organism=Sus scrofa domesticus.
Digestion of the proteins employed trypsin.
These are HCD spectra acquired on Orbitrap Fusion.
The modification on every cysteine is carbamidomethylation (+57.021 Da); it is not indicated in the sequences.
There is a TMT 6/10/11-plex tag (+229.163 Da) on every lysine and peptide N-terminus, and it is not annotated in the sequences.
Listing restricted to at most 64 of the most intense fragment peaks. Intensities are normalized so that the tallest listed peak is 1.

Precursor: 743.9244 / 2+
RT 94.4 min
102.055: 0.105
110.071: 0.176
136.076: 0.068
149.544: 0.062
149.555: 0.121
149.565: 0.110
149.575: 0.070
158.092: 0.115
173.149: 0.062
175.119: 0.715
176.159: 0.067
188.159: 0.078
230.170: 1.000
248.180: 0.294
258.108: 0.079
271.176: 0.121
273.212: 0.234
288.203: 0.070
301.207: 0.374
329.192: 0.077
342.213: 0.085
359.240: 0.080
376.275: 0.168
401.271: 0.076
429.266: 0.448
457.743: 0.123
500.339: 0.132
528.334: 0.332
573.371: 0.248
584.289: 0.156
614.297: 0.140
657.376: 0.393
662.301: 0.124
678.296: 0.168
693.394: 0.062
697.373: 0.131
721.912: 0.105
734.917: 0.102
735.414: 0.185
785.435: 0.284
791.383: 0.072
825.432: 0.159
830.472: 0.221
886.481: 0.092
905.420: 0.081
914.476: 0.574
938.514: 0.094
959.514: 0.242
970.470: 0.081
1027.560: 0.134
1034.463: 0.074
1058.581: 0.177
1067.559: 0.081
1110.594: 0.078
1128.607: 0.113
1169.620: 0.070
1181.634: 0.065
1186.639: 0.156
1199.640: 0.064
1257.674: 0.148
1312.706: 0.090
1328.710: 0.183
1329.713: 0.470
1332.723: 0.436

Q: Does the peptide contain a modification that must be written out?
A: No modification to report.

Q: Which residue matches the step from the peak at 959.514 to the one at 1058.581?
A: The interval measures 99.067 and matches valine (V), residue mass 99.068.

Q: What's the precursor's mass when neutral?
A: 1485.834 Da, where the mass equals 2 times (m/z − 1.00728).

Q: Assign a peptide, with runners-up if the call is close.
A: {"AQVEQELTALR": "99%"}

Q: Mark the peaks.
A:
230.170,intact tag
175.119,y_1
914.476,b_6
429.266,b_2
657.376,b_4
301.207,b_1
528.334,b_3
785.435,b_5
573.371,y_5
959.514,y_8
273.212,a_1
830.472,y_7
735.414,precursor-NH3++
1058.581,y_9
1186.639,y_10
1027.560,b_7
500.339,a_3
271.176,y_2-NH3
158.092,y_1-NH3
1128.607,b_8
102.055,imm E
734.917,precursor-H2O++
886.481,a_6
342.213,y_3-NH3
359.240,y_3
258.108,internal-EQ
1110.594,b_8-H2O
401.271,a_2
1169.620,y_10-NH3
288.203,y_2
1181.634,b_9-H2O
1199.640,b_9

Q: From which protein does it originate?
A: Plectin (A0A8D0NHE9), residues 2944 to 2954; the same sequence is also encoded elsewhere (other genes: 25).

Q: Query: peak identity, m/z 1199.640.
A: m/z 1199.640 is due to b_9, that is, the first 9 residues (AQVEQELTA), charge 1+.

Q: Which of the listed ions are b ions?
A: b1, b2, b3, b4, b5, b6, b7, b8 and b9.